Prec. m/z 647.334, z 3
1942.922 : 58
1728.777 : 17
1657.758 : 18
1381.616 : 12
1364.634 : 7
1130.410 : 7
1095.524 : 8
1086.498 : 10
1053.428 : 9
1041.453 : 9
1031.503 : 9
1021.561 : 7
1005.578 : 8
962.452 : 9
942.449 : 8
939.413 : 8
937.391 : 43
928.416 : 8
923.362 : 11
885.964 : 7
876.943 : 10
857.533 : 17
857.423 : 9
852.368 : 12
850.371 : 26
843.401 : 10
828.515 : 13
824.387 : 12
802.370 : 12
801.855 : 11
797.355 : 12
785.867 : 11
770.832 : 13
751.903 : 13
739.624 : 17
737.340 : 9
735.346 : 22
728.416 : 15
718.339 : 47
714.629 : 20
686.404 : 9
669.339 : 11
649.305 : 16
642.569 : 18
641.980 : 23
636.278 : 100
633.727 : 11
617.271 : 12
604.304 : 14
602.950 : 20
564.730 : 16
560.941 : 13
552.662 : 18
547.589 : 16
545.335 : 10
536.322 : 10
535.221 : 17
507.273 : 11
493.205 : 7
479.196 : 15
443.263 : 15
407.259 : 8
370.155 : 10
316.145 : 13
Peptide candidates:
1. GLFIKPTVFSDVTDNMR, probability 90%
Chemical formula: C87H138N22O26S
Monoisotopic mass: 1938.9873 Da
Cleavages seen: 6 of 16
Source protein: Retinaldehyde dehydrogenase 3 (Aldh1a3, Q9JHW9)
Protein positions: 390-406
Residues whose order the peaks leave open: G1-K5, P6-F9, D14-R17
Fragment matches:
* 636.278 = y(5)
* 937.391 = y(8)
* 850.371 = y(7)
* 735.346 = y(6)
* 535.221 = y(4)
* 751.903 = b(14)-H2O²⁺
* 316.145 = int. DVT
* 1381.616 = y(12)
* 876.943 = y(15)-NH3²⁺
* 1364.634 = y(12)-NH3

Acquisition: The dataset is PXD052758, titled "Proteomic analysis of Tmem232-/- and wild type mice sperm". Origin (species): Mus musculus. The peptides result from digestion with trypsin. The mass spectrometer was timsTOF Pro. Note that fragments of known charge are reported as if singly charged.